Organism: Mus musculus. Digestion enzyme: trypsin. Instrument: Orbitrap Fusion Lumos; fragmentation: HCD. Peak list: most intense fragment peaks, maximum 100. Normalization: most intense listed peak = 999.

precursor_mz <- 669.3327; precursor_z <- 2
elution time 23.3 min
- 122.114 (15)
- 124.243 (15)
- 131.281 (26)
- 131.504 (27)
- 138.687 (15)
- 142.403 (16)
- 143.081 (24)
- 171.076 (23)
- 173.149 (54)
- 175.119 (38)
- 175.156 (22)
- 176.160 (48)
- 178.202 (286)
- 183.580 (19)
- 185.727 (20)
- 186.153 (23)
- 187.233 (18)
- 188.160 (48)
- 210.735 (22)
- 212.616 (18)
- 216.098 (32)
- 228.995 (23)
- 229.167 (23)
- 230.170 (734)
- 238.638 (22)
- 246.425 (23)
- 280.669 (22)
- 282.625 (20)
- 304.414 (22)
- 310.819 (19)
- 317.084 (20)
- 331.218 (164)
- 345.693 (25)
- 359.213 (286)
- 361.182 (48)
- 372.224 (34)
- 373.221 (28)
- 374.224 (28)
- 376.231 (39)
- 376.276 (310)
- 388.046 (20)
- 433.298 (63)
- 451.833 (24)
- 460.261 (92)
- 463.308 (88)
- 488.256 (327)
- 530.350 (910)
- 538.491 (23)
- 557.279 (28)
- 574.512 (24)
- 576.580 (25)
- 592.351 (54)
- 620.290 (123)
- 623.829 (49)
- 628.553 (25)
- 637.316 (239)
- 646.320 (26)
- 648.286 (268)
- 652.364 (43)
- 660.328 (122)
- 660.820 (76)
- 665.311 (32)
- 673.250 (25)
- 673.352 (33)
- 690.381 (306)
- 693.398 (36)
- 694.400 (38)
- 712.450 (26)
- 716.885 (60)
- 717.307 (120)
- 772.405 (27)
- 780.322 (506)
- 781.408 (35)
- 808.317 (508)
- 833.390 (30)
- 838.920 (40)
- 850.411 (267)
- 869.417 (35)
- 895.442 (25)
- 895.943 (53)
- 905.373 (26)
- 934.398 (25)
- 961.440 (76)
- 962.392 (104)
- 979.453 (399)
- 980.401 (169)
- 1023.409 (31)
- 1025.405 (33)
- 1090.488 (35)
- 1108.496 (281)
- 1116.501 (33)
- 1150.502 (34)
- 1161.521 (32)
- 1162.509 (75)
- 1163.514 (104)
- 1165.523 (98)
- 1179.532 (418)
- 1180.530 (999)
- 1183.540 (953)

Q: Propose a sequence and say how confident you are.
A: (tmt)-EEC(cam)C(cam)PGK(tmt)
Conf.: 0.99

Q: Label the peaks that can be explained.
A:
- 530.350: y_3
- 230.170: tag ion
- 808.317: b_4
- 780.322: a_4
- 979.453: y_6
- 488.256: b_2
- 376.276: y_1
- 690.381: y_4
- 359.213: b_1
- 648.286: b_3
- 850.411: y_5
- 331.218: a_1
- 620.290: a_3
- 660.328: precursor-18^2
- 962.392: b_6
- 460.261: a_2
- 660.820: precursor-17^2
- 961.440: y_6-18
- 433.298: y_2
- 673.352: y_4-17
- 833.390: y_5-17
- 905.373: b_5
- 345.693: y_4^2
- 934.398: a_6

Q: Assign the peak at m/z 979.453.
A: It is y_6 at m/z 979.453: the last 6 residues (ECCPGK), charge 1+.